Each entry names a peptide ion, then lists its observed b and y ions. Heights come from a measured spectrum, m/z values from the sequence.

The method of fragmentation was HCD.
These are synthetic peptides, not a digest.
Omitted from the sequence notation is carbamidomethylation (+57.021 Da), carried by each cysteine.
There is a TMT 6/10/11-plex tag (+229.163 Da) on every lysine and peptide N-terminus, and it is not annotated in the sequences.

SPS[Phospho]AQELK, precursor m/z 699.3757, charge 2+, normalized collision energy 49
317.202 / 100 = b1
376.276 / 75 = y1
414.255 / 3 = b2
489.360 / 41 = y2
618.402 / 17 = y3
746.461 / 6 = y4
817.498 / 4 = y5

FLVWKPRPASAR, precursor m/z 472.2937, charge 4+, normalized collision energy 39
175.119 / 50 = y1
246.156 / 4 = y2
251.143 / 9 = y5^2+
329.193 / 2 = y6^2+
333.188 / 12 = y3
371.235 / 2 = y8^3+
377.239 / 40 = b1
377.720 / 25 = y7^2+
404.225 / 12 = y4
433.261 / 5 = y9^3+
462.632 / 20 = b7^3+
466.284 / 6 = y10^3+
490.323 / 72 = b2
501.278 / 100 = y5
503.979 / 23 = y11^3+
518.662 / 6 = b9^3+
547.673 / 20 = b10^3+
556.349 / 6 = y8^2+
566.868 / 66 = b5^2+
571.352 / 23 = b11^3+
589.391 / 60 = b3
615.394 / 5 = b6^2+
649.388 / 18 = y9^2+
698.922 / 13 = y10^2+
754.432 / 4 = y7
755.464 / 12 = y11^2+
775.470 / 11 = b4

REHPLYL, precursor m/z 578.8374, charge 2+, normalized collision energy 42
132.102 / 11 = y1
295.165 / 18 = y2
375.216 / 100 = b4^2+
386.271 / 20 = b1
431.758 / 54 = b5^2+
505.302 / 4 = y4
513.290 / 11 = b6^2+
515.314 / 16 = b2
652.373 / 38 = b3
862.510 / 4 = b5

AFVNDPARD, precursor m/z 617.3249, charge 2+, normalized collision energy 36
301.207 / 10 = b1
344.156 / 1 = y6^2+
448.276 / 9 = b2
458.236 / 100 = y4
547.344 / 7 = b3
550.806 / 3 = b8^2+
661.387 / 6 = b4
776.414 / 61 = b5
786.374 / 1 = y7
933.442 / 3 = y8
944.504 / 2 = b7

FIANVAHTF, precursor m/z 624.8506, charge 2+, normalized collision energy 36
166.086 / 4 = y1
267.134 / 5 = y2
377.239 / 18 = b1
404.193 / 6 = y3
475.230 / 1 = y4
490.323 / 21 = b2
491.787 / 7 = b7^2+
542.311 / 11 = b8^2+
561.360 / 19 = b3
675.403 / 100 = b4
774.471 / 74 = b5
845.508 / 94 = b6

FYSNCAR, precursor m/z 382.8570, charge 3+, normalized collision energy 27
175.119 / 55 = y1
203.597 / 3 = y3^2+
246.156 / 21 = y2
260.618 / 1 = y4^2+
406.187 / 50 = y3
520.230 / 32 = y4
540.302 / 65 = b2
607.262 / 100 = y5
627.334 / 5 = b3
741.377 / 1 = b4

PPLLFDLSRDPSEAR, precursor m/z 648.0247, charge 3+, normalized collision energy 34
175.119 / 17 = y1
246.156 / 67 = y2
515.767 / 75 = y9^2+
537.360 / 8 = b3
559.283 / 100 = y5
650.444 / 17 = b4
692.395 / 92 = b10^2+
808.426 / 8 = y14^2+
848.959 / 42 = b13^2+
884.478 / 8 = b14^2+
912.539 / 33 = b6

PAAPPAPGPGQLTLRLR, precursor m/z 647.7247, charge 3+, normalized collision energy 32
175.119 / 27 = y1
288.203 / 2 = y2
398.260 / 21 = b2
450.293 / 3 = y7^2+
469.297 / 100 = b3
527.330 / 15 = y9^2+
566.350 / 6 = b4
604.367 / 83 = y11^2+
639.886 / 4 = y12^2+
658.436 / 4 = y5
688.412 / 7 = y13^2+
734.440 / 58 = b6
736.938 / 68 = y14^2+
771.520 / 3 = y6
772.457 / 14 = y15^2+
807.976 / 7 = y16^2+
827.486 / 7 = b15^2+
884.028 / 12 = b16^2+
888.514 / 6 = b8
1110.674 / 3 = y10
1207.727 / 4 = y11

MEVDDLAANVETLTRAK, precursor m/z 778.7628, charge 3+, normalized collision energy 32
376.276 / 40 = y1
459.800 / 60 = y6^2+
490.253 / 20 = b2
666.396 / 20 = y10^2+
704.349 / 20 = b4
758.456 / 100 = y12^2+
815.970 / 60 = y13^2+
819.376 / 60 = b5
873.483 / 20 = y14^2+
923.018 / 40 = y15^2+
987.539 / 20 = y16^2+

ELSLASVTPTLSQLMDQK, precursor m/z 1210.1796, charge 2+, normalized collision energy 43
359.213 / 100 = b1
376.276 / 39 = y1
472.297 / 56 = b2
504.334 / 67 = y2
559.329 / 91 = b3
619.361 / 19 = y3
672.413 / 66 = b4
743.450 / 64 = b5
750.402 / 19 = y4
830.482 / 56 = b6
929.551 / 15 = b7
1030.598 / 21 = b8
1078.576 / 15 = y7